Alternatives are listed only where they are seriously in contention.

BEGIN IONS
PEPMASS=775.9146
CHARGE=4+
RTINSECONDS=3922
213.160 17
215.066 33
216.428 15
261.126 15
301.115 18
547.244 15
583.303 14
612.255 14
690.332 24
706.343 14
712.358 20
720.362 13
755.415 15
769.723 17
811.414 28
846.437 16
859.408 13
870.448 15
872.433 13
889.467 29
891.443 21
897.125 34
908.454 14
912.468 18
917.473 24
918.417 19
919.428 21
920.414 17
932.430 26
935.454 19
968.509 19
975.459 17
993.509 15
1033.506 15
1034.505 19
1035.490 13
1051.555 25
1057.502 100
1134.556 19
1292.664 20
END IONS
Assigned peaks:
ion	m/z
y(5)	547.244
y(8)	889.467
y(10)++	583.303
y(17)++	993.509
y(24)+++	897.125
b(2)	213.160
b(18)++	968.509
y(8)-NH3	872.433
Sequences that fit:
1) VLAKPGTITPHNTFESELYILTKEEGGR [0.60]

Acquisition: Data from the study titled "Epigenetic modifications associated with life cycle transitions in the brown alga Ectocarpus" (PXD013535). The sample analysed here came from Ectocarpus siliculosus. Sample conditions: strain: Ec32; material: histones from isolated nuclei; extract: acid-extracted histones, SDS-PAGE gel band, protease digest. Protein cleavage by trypsin. Fragment spectra were generated by HCD and measured on Q Exactive HF-X.